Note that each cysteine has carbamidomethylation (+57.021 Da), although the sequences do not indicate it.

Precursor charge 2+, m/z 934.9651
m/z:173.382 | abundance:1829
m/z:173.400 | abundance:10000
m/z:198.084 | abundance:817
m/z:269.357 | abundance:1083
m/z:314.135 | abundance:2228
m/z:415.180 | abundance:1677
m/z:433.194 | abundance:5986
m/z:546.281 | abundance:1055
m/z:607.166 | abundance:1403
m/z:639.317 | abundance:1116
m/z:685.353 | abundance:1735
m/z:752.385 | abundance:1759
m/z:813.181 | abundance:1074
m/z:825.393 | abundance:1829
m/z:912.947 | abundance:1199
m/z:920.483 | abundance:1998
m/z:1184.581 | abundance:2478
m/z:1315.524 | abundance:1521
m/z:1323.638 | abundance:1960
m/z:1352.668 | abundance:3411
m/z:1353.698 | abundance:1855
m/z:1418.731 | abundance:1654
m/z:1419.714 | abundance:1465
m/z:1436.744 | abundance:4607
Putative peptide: TSLSQPAPSPTAANLPDTT
Conf.: 60%
Other contenders: something else (40%)
Observed mass: 1867.916 Da
Explained peaks:
- 314.135: internal-PDT
- 415.180: y4-H2O
- 433.194: y4
- 546.281: y5
- 685.353: b7
- 1184.581: y12
- 1352.668: y14
- 1418.731: b15-H2O
- 1419.714: b15-NH3
- 1436.744: b15

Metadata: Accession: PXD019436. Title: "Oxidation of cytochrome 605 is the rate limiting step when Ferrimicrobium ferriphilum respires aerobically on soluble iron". The sample originates from Ferrimicrobium acidiphilum DSM 19497. Peptides were generated by digestion with trypsin. The instrument was Orbitrap Fusion, and the fragmentation method was HCD.